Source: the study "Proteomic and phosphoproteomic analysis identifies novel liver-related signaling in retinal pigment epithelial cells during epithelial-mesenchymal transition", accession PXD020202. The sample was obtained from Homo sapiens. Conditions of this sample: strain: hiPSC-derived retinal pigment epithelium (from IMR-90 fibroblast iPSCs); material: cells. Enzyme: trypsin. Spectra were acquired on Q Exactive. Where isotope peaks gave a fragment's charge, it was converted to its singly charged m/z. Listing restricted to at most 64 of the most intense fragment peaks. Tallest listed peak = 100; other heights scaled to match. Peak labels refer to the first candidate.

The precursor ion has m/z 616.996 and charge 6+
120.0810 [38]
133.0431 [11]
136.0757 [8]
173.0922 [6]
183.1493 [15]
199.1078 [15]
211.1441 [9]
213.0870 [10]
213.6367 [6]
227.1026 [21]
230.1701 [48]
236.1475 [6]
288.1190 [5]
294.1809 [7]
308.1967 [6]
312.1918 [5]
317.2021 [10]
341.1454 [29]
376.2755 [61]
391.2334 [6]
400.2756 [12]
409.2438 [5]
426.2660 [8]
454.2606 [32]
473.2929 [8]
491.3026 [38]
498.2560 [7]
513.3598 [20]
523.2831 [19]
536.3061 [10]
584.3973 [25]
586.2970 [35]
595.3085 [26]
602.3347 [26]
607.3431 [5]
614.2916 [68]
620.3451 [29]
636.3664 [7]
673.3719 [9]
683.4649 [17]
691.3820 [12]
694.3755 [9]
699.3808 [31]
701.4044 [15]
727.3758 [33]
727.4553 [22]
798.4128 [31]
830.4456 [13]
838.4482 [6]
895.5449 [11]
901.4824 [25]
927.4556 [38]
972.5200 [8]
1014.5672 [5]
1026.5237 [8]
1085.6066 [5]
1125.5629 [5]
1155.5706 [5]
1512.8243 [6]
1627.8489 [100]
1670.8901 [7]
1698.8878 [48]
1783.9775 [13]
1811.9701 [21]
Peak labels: y1 +K[TMT6plex] = 376.2755; y2 +D = 491.3026; y3 +E = 620.3451; y4 +A = 691.3820; y5 +F = 838.4482; y8 +TAD = 1125.5629; y13²⁺ = 830.4456; b1 +[TMT6plex]-S = 317.2021; b2 +H = 454.2606; b3 +C[Carbamidomethyl] = 614.2916; b4 +I = 727.3758; b5 +A = 798.4128; b6 +E = 927.4556; b7 +V = 1026.5237; b8 +E = 1155.5706; b9 +K[TMT6plex] = 1512.8243; b10 +D = 1627.8489; b11 +A = 1698.8878; b12 +I = 1811.9701; y2-H2O = 473.2929; y3-H2O = 602.3347; y4-H2O = 673.3719; a2 = 426.2660; a3 = 586.2970; a4 = 699.3808; a11 = 1670.8901; a12 = 1783.9775; internal TA = 173.0922; internal IP-CO = 183.1493; internal PE-CO = 199.1078; internal IP = 211.1441; internal PE = 227.1026; internal TAD = 288.1190; internal PLT-H2O = 294.1809; internal LPP = 308.1967; internal PLT = 312.1918; internal PEN = 341.1454; internal PPLT = 409.2438; internal PLTAD = 498.2560; internal PPLTAD = 595.3085; internal VEK[TMT6plex]D = 701.4044; Imm-F = 120.0810; Imm-C(cam) = 133.0431; cleaved tag = 230.1701
Hits: {"[TMT6plex]-SHC[Carbamidomethyl]IAEVEK[TMT6plex]DAIPENLPPLTADFAEDK[TMT6plex]": "99%"}
Modifications: a TMT 6/10/11-plex tag on the N-terminus, carbamidomethylation on C3, a TMT 6/10/11-plex tag on K9 and a TMT 6/10/11-plex tag on K27
Chemical formula: C155[13C]12H265N36[15N]3O52S
Share of listed intensity explained: 80%
Cleavages seen: 19 of 26
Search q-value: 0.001
From protein: Albumin (ALB, P02769)
Neutral mass: 3695.932 Da
Order not shown by the fragments: P13-E14, N15-L19, T20-D22